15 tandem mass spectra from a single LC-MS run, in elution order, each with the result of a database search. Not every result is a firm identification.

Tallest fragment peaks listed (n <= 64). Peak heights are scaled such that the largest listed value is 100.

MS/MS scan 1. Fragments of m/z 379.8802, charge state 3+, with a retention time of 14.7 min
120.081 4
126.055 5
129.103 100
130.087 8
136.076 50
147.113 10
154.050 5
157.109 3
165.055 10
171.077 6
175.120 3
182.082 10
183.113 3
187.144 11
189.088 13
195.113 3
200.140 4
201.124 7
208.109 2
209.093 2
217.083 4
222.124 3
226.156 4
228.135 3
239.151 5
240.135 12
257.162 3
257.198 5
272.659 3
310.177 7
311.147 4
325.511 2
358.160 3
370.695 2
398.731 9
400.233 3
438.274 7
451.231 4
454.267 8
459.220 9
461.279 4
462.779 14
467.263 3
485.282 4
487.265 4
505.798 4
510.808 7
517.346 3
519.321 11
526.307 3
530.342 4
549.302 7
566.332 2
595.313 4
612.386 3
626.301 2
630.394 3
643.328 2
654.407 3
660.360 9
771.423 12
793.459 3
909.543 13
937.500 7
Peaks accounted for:
136.076,imm Y
182.082,y_1+
189.088,a_2+
217.083,b_2+
310.177,y_2+
438.274,y_3+
459.220,b_4+
461.279,y_7++
549.302,y_4-NH3+
566.332,y_4+
793.459,y_6+
Likeliest peptide: SEKNIQKKY [confident]

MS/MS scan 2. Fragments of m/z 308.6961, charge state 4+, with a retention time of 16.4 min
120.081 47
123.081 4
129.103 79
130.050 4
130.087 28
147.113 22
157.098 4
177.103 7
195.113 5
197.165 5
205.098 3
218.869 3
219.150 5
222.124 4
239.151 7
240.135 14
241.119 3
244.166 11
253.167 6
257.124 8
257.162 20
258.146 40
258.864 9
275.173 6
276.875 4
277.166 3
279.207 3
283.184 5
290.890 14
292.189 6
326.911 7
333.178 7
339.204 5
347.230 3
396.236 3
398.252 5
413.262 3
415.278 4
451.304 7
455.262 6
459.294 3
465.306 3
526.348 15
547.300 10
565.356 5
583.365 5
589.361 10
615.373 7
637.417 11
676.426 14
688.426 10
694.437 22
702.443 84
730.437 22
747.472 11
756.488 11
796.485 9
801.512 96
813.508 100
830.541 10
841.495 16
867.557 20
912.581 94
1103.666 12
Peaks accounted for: nothing assigned
Likeliest peptide: unknown

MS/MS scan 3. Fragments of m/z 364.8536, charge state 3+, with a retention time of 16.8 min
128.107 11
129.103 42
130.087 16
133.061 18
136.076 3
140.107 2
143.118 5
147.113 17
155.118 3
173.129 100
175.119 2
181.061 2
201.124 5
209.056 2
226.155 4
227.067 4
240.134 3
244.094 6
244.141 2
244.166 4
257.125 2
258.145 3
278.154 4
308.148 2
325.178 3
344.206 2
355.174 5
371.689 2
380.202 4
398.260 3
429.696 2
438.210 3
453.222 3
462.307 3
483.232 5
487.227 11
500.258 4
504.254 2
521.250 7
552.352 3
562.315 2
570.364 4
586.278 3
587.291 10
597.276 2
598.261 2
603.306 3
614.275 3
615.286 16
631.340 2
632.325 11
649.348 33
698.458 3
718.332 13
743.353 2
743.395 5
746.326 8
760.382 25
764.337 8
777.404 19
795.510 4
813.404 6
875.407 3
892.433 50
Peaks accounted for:
129.103,y_1-H2O+
130.087,y_1-NH3+
147.113,y_1+
173.129,a_2+
201.124,b_2+
244.094,int(DQ)
244.141,int(SR)
278.154,y_2+
325.178,y_5++
380.202,y_6-H2O++
438.210,y_7-NH3++
487.227,int(DQSR)
500.258,int(QSRQ)
562.315,y_4+
631.340,y_5-H2O+
632.325,y_5-NH3+
649.348,y_5+
760.382,y_6-NH3+
777.404,y_6+
875.407,y_7-NH3+
892.433,y_7+
Likeliest peptide: SIDQSRQMK [confident]

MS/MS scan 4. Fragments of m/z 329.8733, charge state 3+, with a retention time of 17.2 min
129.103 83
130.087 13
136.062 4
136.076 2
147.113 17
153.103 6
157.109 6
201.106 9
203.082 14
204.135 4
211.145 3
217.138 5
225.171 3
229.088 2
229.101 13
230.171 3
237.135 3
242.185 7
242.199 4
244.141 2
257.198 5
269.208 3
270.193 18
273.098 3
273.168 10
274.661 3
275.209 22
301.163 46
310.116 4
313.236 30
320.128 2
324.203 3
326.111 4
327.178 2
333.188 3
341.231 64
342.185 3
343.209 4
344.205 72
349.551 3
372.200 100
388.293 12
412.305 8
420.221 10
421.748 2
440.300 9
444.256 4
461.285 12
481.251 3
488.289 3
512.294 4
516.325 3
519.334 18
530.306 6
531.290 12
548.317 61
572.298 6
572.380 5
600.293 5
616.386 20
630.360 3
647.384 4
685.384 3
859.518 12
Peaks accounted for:
129.103,y_1-H2O+
130.087,y_1-NH3+
147.113,y_1+
204.135,y_2+
242.199,a_2+
270.193,b_2+
274.661,y_5++
313.236,a_3+
324.203,precursor-NH3+++
341.231,b_3+
343.209,y_3-NH3+
412.305,a_4+
440.300,b_4+
444.256,y_4-NH3+
461.285,y_4+
530.306,y_5-H2O+
531.290,y_5-NH3+
548.317,y_5+
630.360,y_6-NH3+
647.384,y_6+
Likeliest peptide: RLAVSTRGK [confident]

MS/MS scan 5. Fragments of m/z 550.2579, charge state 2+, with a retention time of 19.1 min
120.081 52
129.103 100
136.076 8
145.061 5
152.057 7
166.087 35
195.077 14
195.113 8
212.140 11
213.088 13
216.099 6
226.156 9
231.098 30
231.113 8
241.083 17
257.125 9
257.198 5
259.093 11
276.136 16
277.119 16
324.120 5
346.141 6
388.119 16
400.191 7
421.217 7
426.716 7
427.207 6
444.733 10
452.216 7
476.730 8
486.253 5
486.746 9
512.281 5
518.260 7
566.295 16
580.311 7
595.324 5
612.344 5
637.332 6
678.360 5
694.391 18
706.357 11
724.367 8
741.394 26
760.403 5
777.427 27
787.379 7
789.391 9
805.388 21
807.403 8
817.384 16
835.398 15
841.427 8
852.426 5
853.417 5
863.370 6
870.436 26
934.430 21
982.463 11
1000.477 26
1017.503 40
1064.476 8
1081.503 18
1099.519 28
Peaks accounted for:
120.081,imm F
166.087,y_1+
231.098,a_2+
241.083,b_2-H2O+
259.093,b_2+
276.136,y_2-H2O+
277.119,y_2-NH3+
388.119,b_3-H2O+
421.217,y_7++
476.730,y_8-H2O++
518.260,precursor-CH4SO++
566.295,y_5+
694.391,y_6+
777.427,y_7-CH4SO+
841.427,y_7+
870.436,b_8-CH4SO+
934.430,b_8+
1099.519,precursor+
Likeliest peptide: EEM(+15.99)KKGSQF [confident]

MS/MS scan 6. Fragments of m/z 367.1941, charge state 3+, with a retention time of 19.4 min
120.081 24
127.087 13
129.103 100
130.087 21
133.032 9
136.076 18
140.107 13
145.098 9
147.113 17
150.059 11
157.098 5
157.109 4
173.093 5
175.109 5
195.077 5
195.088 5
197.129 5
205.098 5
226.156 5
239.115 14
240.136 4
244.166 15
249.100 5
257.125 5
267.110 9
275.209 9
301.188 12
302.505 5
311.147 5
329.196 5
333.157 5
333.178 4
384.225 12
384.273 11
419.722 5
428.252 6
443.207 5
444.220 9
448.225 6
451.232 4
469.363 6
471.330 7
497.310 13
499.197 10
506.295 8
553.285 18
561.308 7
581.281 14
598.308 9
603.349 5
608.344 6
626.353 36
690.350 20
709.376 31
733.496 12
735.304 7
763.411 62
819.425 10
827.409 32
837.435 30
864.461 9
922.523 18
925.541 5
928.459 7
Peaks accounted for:
150.059,y_1+
329.196,a_3+
444.220,b_4+
553.285,a_5+
581.281,b_5+
709.376,b_6+
819.425,b_7-H2O+
837.435,b_7+
Likeliest peptide: REASHKQIM [fairly confident]

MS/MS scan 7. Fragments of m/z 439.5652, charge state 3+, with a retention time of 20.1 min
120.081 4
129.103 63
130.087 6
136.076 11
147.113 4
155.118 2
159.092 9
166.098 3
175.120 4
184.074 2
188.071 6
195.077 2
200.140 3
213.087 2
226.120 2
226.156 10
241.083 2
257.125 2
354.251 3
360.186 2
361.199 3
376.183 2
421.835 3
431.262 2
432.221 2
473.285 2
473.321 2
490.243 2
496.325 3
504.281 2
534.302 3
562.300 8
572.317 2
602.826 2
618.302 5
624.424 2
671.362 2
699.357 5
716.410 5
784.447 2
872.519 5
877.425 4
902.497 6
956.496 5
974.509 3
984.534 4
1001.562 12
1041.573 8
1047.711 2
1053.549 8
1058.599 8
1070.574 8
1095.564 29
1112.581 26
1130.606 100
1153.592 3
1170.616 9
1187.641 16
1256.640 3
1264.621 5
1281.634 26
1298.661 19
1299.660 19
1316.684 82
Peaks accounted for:
159.092,imm W
241.083,b_2-H2O+
361.199,y_2+
490.243,y_3+
618.302,y_4+
902.497,y_6+
956.496,b_7+
1041.573,y_7-NH3+
1058.599,y_7+
1095.564,b_8-NH3+
1170.616,y_8-NH3+
1187.641,y_8+
1316.684,precursor+
Likeliest peptide: EERKRQERW [confident]

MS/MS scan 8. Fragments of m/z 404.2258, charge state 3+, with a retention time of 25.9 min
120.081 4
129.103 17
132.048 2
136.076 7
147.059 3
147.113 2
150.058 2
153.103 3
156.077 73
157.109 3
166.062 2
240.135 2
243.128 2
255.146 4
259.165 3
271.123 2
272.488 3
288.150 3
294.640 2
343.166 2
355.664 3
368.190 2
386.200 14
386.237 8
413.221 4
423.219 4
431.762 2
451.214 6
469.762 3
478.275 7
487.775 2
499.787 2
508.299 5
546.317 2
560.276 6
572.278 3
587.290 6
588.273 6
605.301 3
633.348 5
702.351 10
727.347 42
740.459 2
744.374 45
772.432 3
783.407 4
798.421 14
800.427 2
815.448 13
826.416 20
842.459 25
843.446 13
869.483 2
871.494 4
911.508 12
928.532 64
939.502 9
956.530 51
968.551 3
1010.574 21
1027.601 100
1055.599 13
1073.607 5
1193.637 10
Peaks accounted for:
136.076,imm Y
156.077,y_1+
255.146,y_2+
271.123,b_2-NH3+
288.150,b_2+
294.640,b_4++
413.221,b_6-H2O++
423.219,a_3+
451.214,b_3+
469.762,b_7-H2O++
560.276,a_4+
588.273,b_4+
727.347,b_5-NH3+
744.374,b_5+
815.448,a_6+
826.416,b_6-NH3+
843.446,b_6+
928.532,a_7+
939.502,b_7-NH3+
956.530,b_7+
1027.601,a_8+
1055.599,b_8+
Likeliest peptide: RMYHRVLVH [confident]

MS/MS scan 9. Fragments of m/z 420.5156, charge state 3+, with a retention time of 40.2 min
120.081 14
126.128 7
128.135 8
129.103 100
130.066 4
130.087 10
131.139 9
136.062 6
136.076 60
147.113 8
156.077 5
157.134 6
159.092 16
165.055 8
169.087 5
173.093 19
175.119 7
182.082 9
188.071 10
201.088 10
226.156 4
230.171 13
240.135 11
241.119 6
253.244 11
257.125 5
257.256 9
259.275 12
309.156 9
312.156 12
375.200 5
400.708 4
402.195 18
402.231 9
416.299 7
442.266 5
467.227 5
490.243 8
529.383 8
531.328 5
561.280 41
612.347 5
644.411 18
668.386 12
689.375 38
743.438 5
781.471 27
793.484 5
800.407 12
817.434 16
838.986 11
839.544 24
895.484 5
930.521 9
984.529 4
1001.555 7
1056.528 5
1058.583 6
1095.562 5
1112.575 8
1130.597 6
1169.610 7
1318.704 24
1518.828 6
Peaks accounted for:
136.076,imm Y
173.093,a_2+
182.082,y_1+
201.088,b_2+
467.227,y_3+
Likeliest peptide: AEHEYYERY [leaning]

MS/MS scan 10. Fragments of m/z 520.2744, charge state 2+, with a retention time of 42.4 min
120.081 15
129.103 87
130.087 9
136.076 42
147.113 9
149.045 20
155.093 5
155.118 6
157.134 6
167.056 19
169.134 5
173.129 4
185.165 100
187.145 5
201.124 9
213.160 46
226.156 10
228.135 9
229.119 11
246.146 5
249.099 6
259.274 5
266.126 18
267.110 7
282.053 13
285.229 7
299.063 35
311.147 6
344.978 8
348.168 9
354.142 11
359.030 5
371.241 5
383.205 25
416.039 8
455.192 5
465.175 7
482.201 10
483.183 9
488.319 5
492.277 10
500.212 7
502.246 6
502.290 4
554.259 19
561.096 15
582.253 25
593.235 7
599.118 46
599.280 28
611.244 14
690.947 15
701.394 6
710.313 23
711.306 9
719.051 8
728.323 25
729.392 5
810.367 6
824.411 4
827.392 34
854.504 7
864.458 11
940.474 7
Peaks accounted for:
185.165,a_2+
213.160,b_2+
228.135,y_2-H2O+
229.119,y_2-NH3+
246.146,y_2+
354.142,int(SEH)
383.205,y_3+
482.201,int(SEHQ)
483.183,int(ESEH)
582.253,y_5-NH3+
599.280,y_5+
710.313,y_6-H2O+
728.323,y_6+
810.367,y_7-NH3+
827.392,y_7+
940.474,y_8+
Likeliest peptide: VLVESEHQV [confident]

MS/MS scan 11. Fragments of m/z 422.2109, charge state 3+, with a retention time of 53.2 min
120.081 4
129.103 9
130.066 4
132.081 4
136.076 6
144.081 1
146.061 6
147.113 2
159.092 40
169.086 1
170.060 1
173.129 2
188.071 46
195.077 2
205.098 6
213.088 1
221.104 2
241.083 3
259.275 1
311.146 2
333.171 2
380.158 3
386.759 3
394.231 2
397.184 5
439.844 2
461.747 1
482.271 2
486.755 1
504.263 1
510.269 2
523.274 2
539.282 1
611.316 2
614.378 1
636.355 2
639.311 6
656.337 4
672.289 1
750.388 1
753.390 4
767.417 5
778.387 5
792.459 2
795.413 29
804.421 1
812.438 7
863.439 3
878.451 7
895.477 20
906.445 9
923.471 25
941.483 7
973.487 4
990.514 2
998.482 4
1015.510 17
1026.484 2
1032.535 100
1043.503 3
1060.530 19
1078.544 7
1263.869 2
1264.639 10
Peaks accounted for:
159.092,imm W
205.098,y_1+
213.088,a_2+
241.083,b_2+
380.158,b_3-NH3+
397.184,b_3+
482.271,a_4+
504.263,y_7-NH3++
510.269,b_4+
611.316,a_5+
639.311,b_5+
767.417,a_6+
778.387,b_6-NH3+
795.413,b_6+
895.477,a_7+
906.445,b_7-NH3+
923.471,b_7+
1032.535,a_8+
1043.503,b_8-NH3+
1060.530,b_8+
Likeliest peptide: (-17.03)-QERLERQHW [confident]

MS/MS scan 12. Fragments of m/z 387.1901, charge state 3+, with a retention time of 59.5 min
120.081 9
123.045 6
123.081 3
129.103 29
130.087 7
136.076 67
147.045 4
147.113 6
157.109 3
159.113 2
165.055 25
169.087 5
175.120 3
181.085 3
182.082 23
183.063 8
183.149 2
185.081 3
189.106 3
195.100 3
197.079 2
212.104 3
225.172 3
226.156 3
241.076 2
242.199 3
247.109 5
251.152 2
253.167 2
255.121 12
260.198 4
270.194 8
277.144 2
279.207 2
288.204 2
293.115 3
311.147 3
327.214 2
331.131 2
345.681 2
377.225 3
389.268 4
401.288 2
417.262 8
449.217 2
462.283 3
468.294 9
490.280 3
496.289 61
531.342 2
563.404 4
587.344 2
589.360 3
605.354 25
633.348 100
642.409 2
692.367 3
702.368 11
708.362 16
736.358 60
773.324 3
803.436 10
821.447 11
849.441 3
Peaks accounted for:
136.076,imm Y
175.120,b_3-H2O++
182.082,y_1+
241.076,int(HC)
242.199,a_2+
253.167,b_2-NH3+
270.194,b_2+
293.115,y_2-H2O+
468.294,a_4+
496.289,b_4+
605.354,a_5+
633.348,b_5+
708.362,a_6+
736.358,b_6+
821.447,a_7+
849.441,b_7+
Likeliest peptide: RLPEHCIEY [confident]

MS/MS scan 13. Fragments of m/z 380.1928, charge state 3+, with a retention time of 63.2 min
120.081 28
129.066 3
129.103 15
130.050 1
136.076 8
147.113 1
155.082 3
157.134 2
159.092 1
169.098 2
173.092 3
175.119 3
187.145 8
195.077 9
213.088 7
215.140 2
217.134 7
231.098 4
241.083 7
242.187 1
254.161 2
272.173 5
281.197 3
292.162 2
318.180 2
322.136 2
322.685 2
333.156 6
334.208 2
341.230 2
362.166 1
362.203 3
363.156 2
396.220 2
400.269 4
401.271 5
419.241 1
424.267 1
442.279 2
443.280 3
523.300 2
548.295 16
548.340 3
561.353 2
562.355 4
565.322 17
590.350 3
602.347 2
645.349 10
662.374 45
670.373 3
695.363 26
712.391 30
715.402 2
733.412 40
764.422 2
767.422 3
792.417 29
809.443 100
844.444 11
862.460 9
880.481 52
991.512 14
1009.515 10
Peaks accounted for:
120.081,imm F
169.098,int(AP)
231.098,a_2+
241.083,b_2-H2O+
396.220,y_6-H2O++
548.295,y_4-NH3+
565.322,y_4+
695.363,y_5-NH3+
712.391,y_5+
792.417,y_6-NH3+
809.443,y_6+
880.481,y_7+
991.512,y_8-H2O+
1009.515,y_8+
Likeliest peptide: EEAPFSRRF [confident]

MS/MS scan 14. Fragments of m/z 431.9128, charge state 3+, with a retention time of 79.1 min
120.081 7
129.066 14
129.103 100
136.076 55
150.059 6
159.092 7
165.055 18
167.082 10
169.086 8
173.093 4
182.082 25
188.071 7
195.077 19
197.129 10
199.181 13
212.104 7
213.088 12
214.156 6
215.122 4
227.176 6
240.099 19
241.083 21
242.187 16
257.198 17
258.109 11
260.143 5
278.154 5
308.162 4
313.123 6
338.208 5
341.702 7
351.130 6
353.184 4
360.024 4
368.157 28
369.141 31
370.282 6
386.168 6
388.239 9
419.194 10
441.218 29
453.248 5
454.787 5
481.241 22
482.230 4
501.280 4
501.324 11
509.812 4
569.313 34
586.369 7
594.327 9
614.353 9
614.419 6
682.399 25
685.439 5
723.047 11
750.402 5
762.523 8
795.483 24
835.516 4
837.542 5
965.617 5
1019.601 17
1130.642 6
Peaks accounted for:
136.076,imm Y
182.082,y_1+
199.181,int(LL-CO)
227.176,int(LL)
240.099,b_2-H2O+
241.083,b_2-NH3+
242.187,int(LK)
257.198,int(KK)
258.109,b_2+
260.143,int(KM)
313.123,y_2+
341.702,y_5++
368.157,b_3-H2O+
369.141,b_3-NH3+
370.282,int(LKK)
386.168,b_3+
388.239,int(KKM)
441.218,y_3+
454.787,y_7++
481.241,b_4-H2O+
482.230,b_4-NH3+
501.324,int(LKKM)
569.313,y_4+
594.327,b_5-H2O+
682.399,y_5+
795.483,y_6+
1019.601,y_8-NH3+
Likeliest peptide: QEQLLLKKMY [confident]

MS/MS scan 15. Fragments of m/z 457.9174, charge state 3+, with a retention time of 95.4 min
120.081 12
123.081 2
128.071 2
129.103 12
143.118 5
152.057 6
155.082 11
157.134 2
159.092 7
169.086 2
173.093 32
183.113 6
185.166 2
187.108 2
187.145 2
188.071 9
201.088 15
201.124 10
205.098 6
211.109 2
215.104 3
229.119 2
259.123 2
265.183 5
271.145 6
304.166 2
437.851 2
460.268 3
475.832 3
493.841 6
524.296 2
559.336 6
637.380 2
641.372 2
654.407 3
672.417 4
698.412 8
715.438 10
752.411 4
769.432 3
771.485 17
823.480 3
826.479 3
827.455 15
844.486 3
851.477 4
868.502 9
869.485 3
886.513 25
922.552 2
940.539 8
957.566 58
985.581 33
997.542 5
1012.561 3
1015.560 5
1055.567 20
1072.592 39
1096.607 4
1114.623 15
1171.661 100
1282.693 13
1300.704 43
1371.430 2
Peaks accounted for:
159.092,imm W
173.093,a_2+
187.108,int(VD-CO)
201.088,b_2+
201.124,int(EV-CO)
205.098,y_1+
211.109,int(EV-H2O)
215.104,int(VD)
229.119,int(EV)
304.166,y_2+
460.268,y_3+
559.336,y_4+
698.412,y_5-NH3+
715.438,y_5+
827.455,y_6-NH3+
844.486,y_6+
940.539,y_7-NH3+
957.566,y_7+
1055.567,y_8-NH3+
1072.592,y_8+
1171.661,y_9+
1282.693,y_10-H2O+
1300.704,y_10+
Likeliest peptide: AEVDLERVRVW [confident]

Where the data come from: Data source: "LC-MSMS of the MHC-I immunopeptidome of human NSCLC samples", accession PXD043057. Organism: Homo sapiens. Recorded for this sample: material: lung tumor tissue; clinical group: non-small cell lung carcinoma; extract: MHC class I immunoprecipitation (W6/32), eluted peptides. There was no protease digestion in this experiment. The spectra were recorded on orbitrap.